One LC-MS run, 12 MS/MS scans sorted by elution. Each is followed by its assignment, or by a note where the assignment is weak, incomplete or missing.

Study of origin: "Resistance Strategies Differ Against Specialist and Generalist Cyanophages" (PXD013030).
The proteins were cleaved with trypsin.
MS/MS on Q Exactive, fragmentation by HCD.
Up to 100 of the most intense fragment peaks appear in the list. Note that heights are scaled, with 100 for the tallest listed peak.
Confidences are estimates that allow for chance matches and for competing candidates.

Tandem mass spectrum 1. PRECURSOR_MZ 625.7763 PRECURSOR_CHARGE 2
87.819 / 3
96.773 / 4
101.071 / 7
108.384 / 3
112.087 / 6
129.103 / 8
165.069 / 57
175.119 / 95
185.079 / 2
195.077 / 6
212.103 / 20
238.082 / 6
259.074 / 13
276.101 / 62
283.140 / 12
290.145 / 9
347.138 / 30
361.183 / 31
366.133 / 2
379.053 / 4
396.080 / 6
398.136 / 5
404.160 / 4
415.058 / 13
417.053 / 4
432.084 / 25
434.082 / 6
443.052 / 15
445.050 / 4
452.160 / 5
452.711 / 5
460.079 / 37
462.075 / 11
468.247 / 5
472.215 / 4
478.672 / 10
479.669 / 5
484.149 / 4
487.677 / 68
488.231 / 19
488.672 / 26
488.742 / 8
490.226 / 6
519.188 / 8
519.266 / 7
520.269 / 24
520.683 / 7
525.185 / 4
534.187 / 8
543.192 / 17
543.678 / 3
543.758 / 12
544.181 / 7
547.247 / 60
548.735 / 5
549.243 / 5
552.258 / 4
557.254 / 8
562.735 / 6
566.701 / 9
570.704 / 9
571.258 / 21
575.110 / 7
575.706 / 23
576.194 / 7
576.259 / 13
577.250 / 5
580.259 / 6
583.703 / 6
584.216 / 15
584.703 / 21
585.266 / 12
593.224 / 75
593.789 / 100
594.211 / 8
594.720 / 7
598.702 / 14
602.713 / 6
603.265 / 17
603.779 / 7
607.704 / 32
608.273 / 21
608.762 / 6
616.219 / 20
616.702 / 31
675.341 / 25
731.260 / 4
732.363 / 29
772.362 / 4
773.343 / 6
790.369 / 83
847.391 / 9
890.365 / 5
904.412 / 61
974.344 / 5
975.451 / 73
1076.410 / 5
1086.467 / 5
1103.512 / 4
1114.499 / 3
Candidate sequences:
#1 M[Oxidation]QAGDK[Carbamidomethyl]GEADR: moderate, 70%
Identified fragments: {"175.12": "y1+", "975.45": "y9+", "276.10": "b2+", "904.41": "y8+", "547.25": "y5+", "361.18": "y3+", "347.14": "b3+", "732.36": "y6+", "212.10": "b2-CH4SO+", "488.23": "y9++", "259.07": "b2-NH3+", "283.14": "b3-CH4SO+", "290.15": "y2+", "847.39": "y7+", "519.19": "b5+", "101.07": "immonium Q", "490.23": "y4+", "112.09": "immonium R-NH3", "452.71": "y8++", "890.37": "b8+", "552.26": "y10++", "1103.51": "y10+", "404.16": "b4+", "472.22": "y4-H2O+"}

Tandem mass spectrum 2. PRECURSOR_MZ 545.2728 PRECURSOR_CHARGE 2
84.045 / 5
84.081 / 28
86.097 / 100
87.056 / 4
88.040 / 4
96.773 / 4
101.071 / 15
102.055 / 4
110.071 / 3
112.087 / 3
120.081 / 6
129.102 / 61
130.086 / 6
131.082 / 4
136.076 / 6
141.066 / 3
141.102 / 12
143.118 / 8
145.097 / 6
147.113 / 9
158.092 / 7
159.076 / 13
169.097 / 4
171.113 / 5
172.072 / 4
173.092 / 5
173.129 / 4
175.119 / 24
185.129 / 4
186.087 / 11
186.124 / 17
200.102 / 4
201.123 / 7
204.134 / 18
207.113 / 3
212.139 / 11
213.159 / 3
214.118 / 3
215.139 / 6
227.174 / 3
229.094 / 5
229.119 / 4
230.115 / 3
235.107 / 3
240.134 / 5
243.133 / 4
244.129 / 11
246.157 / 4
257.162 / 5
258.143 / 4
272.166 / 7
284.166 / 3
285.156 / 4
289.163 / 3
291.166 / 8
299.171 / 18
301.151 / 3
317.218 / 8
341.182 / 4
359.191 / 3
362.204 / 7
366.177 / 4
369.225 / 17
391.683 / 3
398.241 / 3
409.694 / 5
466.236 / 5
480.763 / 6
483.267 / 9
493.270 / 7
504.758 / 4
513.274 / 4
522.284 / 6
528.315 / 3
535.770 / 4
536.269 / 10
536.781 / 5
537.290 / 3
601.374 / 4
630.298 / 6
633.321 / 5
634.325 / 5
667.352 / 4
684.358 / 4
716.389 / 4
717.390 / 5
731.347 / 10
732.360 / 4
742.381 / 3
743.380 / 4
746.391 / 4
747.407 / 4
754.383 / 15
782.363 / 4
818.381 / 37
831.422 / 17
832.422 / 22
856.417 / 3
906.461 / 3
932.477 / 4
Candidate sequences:
#1 TGISTM[Oxidation]NPPR: very high, 99%
Identified fragments: {"86.10": "immonium L/I", "818.38": "b8+", "175.12": "y1+", "369.23": "y3+", "754.38": "y7-CH4SO+", "159.08": "b2+", "731.35": "y6+", "536.27": "p-H2O++", "483.27": "y4+", "158.09": "y1-NH3+", "630.30": "y5+", "409.69": "y7++", "240.13": "internal GIS-H2O", "466.24": "y8++", "366.18": "y6++", "341.18": "b4-H2O+", "258.14": "internal GIS", "667.35": "y6-CH4SO+", "131.08": "a2+", "87.06": "immonium N", "513.27": "p-CH4SO++", "112.09": "immonium R-NH3", "141.07": "b2-H2O+", "359.19": "b4+"}

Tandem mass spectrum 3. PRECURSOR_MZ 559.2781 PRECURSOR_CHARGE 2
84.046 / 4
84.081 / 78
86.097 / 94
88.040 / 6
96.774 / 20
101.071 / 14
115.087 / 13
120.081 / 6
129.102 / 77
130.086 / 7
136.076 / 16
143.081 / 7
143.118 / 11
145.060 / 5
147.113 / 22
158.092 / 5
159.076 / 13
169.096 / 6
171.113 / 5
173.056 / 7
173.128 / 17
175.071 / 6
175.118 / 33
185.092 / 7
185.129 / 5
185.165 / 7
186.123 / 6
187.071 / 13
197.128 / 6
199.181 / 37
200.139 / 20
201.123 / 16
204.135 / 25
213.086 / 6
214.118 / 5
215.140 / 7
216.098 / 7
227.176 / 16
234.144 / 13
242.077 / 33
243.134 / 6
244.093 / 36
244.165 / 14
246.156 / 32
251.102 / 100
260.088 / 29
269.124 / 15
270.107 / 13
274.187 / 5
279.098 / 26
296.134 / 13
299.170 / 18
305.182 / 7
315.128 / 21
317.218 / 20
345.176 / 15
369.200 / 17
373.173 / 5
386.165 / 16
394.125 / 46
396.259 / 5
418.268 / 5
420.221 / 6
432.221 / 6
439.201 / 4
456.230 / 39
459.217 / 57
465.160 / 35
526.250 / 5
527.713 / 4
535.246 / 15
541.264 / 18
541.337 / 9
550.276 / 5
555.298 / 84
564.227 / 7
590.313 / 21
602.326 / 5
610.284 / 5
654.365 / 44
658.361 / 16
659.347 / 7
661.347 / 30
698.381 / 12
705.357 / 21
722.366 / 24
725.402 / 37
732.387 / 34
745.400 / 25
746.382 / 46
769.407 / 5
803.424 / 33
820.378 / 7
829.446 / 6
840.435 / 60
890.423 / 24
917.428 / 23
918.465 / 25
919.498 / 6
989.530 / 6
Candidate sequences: no confident match

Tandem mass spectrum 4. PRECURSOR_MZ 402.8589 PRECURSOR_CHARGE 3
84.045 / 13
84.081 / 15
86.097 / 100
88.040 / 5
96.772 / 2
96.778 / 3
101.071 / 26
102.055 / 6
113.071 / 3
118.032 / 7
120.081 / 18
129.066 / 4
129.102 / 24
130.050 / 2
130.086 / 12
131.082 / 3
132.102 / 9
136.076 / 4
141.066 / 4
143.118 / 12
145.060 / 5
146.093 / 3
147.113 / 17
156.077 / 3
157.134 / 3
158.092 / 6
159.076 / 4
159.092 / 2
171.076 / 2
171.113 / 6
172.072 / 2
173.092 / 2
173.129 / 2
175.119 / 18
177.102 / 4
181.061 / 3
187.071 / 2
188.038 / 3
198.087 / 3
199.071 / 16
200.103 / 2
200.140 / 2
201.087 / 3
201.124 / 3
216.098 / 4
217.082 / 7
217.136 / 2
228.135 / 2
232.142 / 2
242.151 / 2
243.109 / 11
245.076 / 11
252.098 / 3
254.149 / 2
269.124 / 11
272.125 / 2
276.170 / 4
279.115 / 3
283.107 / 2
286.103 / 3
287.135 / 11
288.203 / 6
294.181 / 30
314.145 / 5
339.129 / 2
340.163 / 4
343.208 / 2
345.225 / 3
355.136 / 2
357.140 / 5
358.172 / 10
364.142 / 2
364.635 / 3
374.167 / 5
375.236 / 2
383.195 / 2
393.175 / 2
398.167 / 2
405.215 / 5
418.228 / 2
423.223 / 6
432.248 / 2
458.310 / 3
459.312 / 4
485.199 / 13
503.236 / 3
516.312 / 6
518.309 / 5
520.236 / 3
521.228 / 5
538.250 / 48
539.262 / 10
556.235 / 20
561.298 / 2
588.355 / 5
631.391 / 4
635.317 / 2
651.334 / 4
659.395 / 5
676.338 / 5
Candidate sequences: not identified

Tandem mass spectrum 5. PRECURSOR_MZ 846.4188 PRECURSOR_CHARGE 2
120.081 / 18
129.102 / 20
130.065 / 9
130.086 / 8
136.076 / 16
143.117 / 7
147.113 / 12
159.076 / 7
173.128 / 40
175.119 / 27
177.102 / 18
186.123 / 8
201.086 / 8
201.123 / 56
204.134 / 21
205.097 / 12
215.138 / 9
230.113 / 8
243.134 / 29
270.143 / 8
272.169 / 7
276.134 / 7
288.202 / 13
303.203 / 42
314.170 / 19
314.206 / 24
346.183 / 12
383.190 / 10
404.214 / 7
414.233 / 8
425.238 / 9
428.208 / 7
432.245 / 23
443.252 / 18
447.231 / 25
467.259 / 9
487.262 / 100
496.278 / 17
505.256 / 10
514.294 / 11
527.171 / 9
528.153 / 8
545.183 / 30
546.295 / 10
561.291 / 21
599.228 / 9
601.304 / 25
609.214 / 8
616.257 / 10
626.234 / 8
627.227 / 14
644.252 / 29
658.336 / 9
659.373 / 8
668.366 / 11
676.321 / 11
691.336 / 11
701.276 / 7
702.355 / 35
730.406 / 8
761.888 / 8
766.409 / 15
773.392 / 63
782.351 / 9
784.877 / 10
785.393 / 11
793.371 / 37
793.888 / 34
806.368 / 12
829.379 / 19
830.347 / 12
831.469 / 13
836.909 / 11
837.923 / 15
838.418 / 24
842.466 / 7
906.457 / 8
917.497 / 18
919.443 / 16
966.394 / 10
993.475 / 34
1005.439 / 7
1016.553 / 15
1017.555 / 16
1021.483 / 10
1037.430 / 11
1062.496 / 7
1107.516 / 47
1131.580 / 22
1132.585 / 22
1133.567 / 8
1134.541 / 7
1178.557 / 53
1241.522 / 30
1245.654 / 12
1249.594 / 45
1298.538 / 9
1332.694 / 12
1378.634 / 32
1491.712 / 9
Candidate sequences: no peptide assigned

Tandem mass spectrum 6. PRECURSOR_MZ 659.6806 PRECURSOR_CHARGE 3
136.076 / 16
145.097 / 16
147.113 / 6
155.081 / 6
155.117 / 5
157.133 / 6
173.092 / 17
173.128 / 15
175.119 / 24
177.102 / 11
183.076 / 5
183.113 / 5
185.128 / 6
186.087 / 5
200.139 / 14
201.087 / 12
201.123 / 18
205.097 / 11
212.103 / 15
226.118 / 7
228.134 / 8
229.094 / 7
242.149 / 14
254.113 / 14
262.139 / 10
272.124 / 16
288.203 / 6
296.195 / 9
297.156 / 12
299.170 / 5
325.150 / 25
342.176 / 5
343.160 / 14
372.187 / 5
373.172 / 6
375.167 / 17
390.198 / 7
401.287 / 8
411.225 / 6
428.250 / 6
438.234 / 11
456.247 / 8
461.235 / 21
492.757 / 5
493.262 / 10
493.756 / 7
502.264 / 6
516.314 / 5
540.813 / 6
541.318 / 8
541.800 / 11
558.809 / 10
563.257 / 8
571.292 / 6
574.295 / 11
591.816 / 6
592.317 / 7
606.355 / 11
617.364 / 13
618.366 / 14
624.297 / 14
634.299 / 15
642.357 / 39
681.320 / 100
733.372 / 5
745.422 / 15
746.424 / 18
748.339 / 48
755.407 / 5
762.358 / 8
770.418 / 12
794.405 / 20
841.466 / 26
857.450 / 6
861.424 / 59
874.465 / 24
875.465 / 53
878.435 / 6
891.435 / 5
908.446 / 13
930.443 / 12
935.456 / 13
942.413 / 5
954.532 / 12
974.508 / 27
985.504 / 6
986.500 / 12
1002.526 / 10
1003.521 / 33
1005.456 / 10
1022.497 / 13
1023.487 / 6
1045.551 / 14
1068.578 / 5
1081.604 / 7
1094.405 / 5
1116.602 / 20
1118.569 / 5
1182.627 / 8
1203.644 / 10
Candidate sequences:
#1 AKPNYPVALNNLGYAQDK via the M+1 peak: very high, 99%
Identified fragments: {"681.32": "y6+", "461.24": "y4+", "794.41": "y7+", "375.17": "internal PNY", "136.08": "immonium Y", "200.14": "b2+", "624.30": "y5+", "908.45": "y8+", "1022.50": "y9+", "954.53": "b9+", "770.42": "b7+", "574.30": "b5+", "1005.46": "y9-NH3+", "262.14": "y2+", "1182.63": "b11+", "592.32": "b11++ isotope", "390.20": "y3+", "147.11": "y1+", "591.82": "b11++", "373.17": "y3-NH3+", "299.17": "internal ALN", "342.18": "internal LNN", "1068.58": "b10+", "183.11": "b2-NH3+", "372.19": "y3-H2O+"}

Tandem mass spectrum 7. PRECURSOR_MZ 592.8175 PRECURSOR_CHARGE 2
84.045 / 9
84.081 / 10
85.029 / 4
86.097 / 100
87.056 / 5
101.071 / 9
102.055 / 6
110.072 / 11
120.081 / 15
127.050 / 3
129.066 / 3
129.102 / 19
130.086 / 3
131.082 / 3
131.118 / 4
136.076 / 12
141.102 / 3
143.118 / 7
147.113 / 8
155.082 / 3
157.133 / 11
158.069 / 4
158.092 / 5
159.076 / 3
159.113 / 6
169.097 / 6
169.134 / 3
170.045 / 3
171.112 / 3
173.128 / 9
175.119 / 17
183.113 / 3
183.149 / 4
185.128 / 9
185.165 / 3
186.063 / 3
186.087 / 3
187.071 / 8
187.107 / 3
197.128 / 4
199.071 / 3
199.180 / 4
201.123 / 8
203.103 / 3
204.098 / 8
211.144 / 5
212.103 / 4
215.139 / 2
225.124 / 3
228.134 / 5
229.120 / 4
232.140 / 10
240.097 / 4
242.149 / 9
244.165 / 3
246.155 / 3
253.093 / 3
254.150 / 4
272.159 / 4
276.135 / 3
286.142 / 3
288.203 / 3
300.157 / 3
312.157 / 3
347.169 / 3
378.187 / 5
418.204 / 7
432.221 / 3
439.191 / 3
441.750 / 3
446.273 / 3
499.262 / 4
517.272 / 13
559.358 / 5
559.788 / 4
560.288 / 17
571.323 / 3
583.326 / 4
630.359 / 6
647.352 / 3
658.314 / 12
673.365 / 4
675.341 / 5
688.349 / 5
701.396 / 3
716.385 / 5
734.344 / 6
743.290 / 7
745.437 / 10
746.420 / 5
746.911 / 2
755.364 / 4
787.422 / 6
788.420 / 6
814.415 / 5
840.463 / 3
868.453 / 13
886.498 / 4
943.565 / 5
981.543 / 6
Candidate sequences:
#1 SVDHWLTGLR via the M+1 peak: high, 90%
Identified fragments: {"86.10": "immonium L/I", "175.12": "y1+", "110.07": "immonium H", "745.44": "y6+", "159.11": "a2+", "169.10": "b2-H2O+", "559.36": "y5+", "158.09": "y1-NH3+", "499.26": "y8++", "254.15": "internal LTG-H2O", "272.16": "internal LTG", "441.75": "y7++", "187.11": "b2+", "288.20": "y2+", "446.27": "y4+", "439.19": "b4+"}

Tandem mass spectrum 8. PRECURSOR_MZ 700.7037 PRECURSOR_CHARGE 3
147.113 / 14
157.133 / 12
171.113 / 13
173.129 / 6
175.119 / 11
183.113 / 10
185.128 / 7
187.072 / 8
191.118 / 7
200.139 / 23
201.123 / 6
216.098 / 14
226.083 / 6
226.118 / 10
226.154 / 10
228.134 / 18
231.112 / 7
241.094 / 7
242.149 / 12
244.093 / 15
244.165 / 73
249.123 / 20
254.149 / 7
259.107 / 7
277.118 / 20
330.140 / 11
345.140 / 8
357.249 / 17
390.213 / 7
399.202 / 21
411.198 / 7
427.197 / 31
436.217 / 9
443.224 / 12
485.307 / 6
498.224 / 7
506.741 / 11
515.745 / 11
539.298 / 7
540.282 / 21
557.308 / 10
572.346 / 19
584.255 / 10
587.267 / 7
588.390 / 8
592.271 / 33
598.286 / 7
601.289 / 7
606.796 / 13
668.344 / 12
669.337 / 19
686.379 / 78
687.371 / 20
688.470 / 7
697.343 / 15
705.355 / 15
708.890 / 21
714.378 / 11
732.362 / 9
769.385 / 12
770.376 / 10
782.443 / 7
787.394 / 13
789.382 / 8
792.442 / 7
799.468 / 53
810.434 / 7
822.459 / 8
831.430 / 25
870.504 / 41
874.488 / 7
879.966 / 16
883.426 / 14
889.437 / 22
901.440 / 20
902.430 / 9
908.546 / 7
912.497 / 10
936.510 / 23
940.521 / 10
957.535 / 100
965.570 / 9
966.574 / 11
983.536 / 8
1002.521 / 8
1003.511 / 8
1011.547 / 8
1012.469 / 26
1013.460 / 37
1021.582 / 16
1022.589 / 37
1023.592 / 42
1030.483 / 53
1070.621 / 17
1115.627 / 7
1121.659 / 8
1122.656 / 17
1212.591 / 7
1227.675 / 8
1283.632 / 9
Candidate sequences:
#1 QPAFLETNELSAINSQLPK: very high, 99%
Identified fragments: {"957.54": "y9+", "686.38": "y6+", "244.17": "y2+", "799.47": "y7+", "1030.48": "b9+", "870.50": "y8+", "1013.46": "b9-NH3+", "427.20": "b4-NH3+", "1012.47": "b9-H2O+", "200.14": "internal IN-CO", "540.28": "b5-NH3+", "901.44": "b8+", "228.13": "internal IN", "1070.62": "y10+", "357.25": "y3+", "244.09": "internal NE", "147.11": "y1+", "216.10": "internal TN", "883.43": "b8-H2O+", "787.39": "b7+", "769.39": "b7-H2O+", "668.34": "b6-H2O+", "443.22": "internal INSQ", "157.13": "internal AI-CO", "242.15": "internal QL", "330.14": "internal NSQ", "226.15": "y2-H2O+", "557.31": "b5+", "183.11": "internal LS-H2O", "770.38": "b7-NH3+", "226.12": "b2+", "1283.63": "b12-H2O+", "345.14": "internal ETN", "185.13": "internal AI", "1212.59": "b11-H2O+", "782.44": "y7-NH3+", "539.30": "b5-H2O+", "201.12": "internal LS", "173.13": "internal LS-CO", "226.08": "internal NE-H2O", "485.31": "y4+"}

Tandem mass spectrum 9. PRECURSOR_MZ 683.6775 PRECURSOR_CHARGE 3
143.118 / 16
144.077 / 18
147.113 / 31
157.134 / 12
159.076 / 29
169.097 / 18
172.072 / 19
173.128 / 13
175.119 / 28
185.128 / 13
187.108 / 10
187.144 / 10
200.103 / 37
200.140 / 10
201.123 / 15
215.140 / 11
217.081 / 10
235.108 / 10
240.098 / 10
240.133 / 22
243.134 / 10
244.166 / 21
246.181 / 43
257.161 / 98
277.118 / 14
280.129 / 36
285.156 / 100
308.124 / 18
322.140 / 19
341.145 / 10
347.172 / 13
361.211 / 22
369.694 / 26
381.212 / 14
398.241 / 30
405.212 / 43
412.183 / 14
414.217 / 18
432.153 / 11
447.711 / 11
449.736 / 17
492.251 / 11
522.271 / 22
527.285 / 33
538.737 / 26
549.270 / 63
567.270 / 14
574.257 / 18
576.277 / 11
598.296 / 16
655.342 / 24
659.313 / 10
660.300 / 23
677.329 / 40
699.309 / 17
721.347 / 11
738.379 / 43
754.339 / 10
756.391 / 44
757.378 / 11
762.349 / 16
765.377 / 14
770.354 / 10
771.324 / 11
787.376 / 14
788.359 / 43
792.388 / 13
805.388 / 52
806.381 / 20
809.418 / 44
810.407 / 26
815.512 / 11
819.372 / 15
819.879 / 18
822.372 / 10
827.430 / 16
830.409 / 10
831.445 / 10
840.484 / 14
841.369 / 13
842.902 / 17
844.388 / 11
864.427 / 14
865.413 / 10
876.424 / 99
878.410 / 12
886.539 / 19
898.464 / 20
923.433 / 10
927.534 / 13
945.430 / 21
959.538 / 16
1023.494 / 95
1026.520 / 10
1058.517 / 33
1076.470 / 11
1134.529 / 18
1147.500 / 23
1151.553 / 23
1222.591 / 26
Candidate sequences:
#1 [Carbamidomethyl]-NLLEQTAAQFAQQGMDVK: moderate, 65%
Identified fragments: {"285.16": "b2+", "876.42": "y8+", "257.16": "a2+", "1023.49": "y9+", "549.27": "y5+", "805.39": "y7+", "809.42": "b7-H2O+", "756.39": "b6+", "788.36": "y7-NH3+", "246.18": "y2+", "738.38": "b6-H2O+", "677.33": "y6+", "200.10": "internal AQ", "527.29": "b4+", "147.11": "y1+", "398.24": "b3+", "1222.59": "y11+", "810.41": "b7-NH3+", "655.34": "b5+", "1151.55": "y10+", "660.30": "y6-NH3+", "361.21": "y3+", "898.46": "b8+", "172.07": "b1+", "144.08": "a1+", "1134.53": "y10-NH3+", "827.43": "b7+", "567.27": "y10-H2O++", "787.38": "y7-H2O+", "381.21": "b3-NH3+", "347.17": "internal AQF", "492.25": "y4+", "576.28": "y10++", "432.15": "internal QGMD", "215.14": "internal LE-CO", "1026.52": "b9+", "659.31": "y6-H2O+", "243.13": "internal LE"}

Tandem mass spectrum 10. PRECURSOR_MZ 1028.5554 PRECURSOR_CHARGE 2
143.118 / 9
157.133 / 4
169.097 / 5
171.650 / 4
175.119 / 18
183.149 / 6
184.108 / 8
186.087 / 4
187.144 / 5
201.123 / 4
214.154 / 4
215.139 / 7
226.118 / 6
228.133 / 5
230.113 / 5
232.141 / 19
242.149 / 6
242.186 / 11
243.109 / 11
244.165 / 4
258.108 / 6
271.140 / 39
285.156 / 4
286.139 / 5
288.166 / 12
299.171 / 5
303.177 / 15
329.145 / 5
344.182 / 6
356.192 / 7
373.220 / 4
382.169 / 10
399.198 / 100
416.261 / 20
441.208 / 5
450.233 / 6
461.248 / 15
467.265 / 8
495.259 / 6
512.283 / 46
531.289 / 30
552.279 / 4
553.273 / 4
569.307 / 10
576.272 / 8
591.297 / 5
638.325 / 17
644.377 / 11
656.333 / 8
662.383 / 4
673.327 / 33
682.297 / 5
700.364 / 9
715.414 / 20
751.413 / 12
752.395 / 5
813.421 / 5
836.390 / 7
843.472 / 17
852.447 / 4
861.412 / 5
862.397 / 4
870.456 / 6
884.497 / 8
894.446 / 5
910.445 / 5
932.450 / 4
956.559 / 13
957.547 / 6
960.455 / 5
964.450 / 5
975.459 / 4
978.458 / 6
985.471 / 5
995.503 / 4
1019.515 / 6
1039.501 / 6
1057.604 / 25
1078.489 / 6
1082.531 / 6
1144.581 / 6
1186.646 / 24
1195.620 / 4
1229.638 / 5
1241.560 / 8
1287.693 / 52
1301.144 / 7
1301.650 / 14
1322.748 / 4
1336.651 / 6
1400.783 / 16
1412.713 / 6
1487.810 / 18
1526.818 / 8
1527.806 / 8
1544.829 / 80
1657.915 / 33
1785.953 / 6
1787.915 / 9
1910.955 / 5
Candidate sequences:
#1 [Carbamidomethyl]-VNQIGSLTETLQAIDLAGR: low, 50%
Identified fragments: {"399.20": "b3+", "1544.83": "y15+", "1287.69": "y12+", "512.28": "b4+", "271.14": "b2+", "1657.92": "y16+", "531.29": "y5+", "1057.60": "y10+", "1186.65": "y11+", "715.41": "y7+", "416.26": "y4+", "232.14": "y2+", "1487.81": "y14+", "175.12": "y1+", "638.33": "b6-H2O+", "843.47": "y8+", "1400.78": "y13+", "303.18": "y3+", "956.56": "y9+", "751.41": "b7-H2O+", "243.11": "internal NQ", "644.38": "y6+", "569.31": "b5+", "382.17": "b3-NH3+", "1527.81": "y15-NH3+", "656.33": "b6+", "1526.82": "y15-H2O+", "884.50": "y17-H2O++", "356.19": "internal NQI", "215.14": "internal LT", "495.26": "b4-NH3+", "242.15": "internal QI", "1785.95": "y17+", "344.18": "internal LTE", "870.46": "b8+", "752.40": "b7-NH3+", "187.14": "internal LT-CO", "299.17": "internal QIG", "214.15": "internal QI-CO", "552.28": "b5-NH3+", "852.45": "b8-H2O+", "1195.62": "b11-H2O+", "201.12": "internal SL"}

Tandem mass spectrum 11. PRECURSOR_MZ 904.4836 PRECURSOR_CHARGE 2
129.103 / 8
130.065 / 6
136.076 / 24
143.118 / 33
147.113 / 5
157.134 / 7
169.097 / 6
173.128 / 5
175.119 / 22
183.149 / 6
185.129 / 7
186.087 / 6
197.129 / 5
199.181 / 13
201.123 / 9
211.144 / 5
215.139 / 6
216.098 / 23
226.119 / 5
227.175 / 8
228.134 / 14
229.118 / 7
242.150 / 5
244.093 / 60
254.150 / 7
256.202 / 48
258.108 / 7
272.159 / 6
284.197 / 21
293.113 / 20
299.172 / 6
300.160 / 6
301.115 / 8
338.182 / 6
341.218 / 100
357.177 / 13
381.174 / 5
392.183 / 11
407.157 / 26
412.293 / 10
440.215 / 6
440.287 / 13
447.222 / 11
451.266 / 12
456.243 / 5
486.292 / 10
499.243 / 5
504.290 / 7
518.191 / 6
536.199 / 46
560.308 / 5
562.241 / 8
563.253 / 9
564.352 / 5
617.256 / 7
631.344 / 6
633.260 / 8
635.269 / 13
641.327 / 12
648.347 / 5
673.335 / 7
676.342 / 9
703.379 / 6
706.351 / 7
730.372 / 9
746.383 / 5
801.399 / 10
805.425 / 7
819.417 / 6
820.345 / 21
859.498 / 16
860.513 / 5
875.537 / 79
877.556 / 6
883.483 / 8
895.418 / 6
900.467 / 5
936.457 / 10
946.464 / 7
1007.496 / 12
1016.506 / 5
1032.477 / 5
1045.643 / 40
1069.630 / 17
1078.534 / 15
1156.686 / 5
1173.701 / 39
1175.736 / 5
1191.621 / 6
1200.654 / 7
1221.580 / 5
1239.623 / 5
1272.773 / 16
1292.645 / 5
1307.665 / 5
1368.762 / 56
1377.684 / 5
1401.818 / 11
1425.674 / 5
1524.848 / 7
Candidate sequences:
#1 [Carbamidomethyl]-DAYEVQGIPTLILYR: low, 60%
#2 D[Carbamidomethyl]AYEVQGIPTLILYR: very low, 15%
Too few site-determining ions to place the modification firmly.
Identified fragments, assuming the first: {"875.54": "y7+", "244.09": "b2+", "536.20": "b4+", "1045.64": "y9+", "1173.70": "y10+", "407.16": "b3+", "136.08": "immonium Y", "216.10": "a2+", "175.12": "y1+", "820.35": "b7+", "1272.77": "y11+", "357.18": "internal EVQ", "635.27": "b5+", "451.27": "y3+", "1401.82": "y12+", "392.18": "internal YEV", "617.26": "b5-H2O+", "299.17": "internal QGI", "518.19": "b4-H2O+", "338.18": "y2+", "564.35": "y4+"}

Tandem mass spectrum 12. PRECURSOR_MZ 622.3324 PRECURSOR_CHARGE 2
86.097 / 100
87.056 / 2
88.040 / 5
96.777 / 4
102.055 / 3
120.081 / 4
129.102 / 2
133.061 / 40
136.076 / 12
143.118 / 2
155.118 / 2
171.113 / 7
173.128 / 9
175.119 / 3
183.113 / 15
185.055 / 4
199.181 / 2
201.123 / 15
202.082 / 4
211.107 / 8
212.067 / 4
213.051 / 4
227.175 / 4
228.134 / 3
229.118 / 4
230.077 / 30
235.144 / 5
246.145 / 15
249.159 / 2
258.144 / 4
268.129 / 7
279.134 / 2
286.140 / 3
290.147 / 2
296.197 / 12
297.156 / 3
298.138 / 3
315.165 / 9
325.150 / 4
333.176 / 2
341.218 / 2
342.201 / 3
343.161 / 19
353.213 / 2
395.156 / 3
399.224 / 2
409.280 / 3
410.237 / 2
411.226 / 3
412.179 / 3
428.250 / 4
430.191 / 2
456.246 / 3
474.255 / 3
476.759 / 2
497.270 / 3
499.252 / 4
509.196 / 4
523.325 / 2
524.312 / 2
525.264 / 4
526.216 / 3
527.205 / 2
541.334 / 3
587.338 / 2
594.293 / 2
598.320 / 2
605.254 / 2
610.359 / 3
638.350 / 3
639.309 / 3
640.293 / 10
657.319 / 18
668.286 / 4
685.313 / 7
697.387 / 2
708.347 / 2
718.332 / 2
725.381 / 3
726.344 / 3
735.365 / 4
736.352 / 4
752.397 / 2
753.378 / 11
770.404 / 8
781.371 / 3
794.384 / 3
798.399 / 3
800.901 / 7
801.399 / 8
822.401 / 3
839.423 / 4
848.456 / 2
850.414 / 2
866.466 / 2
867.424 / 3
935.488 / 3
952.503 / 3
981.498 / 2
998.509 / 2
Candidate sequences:
#1 DNLSNLLLS[Formyl]LGG: low, 60%
Identified fragments: {"86.10": "immonium L/I", "133.06": "y2+", "230.08": "b2+", "343.16": "b3+", "657.32": "b6+", "183.11": "internal LS-H2O", "201.12": "internal LS", "246.15": "y3+", "753.38": "b7-NH3+", "640.29": "b6-NH3+", "315.17": "a3+", "173.13": "internal LS-CO", "770.40": "b7+", "211.11": "internal LS[Formyl]-H2O", "171.11": "internal LG", "268.13": "internal S[Formyl]LG-H2O", "88.04": "a1+", "325.15": "b3-H2O+", "428.25": "internal LSNL", "213.05": "b2-NH3+", "212.07": "b2-H2O+", "202.08": "a2+", "227.18": "internal LL", "229.12": "internal LS[Formyl]", "639.31": "b6-H2O+", "456.25": "y5-H2O+", "474.26": "y5+", "228.13": "y3-H2O+", "342.20": "internal LLS[Formyl]", "286.14": "internal S[Formyl]LG", "412.18": "b4-H2O+", "587.34": "y6+", "752.40": "b7-H2O+", "866.47": "b8-NH3+", "199.18": "internal LL-CO", "341.22": "internal NLL", "87.06": "immonium N", "998.51": "b9+", "143.12": "internal LG-CO", "527.21": "b5-NH3+", "430.19": "b4+", "399.22": "internal LS[Formyl]LG"}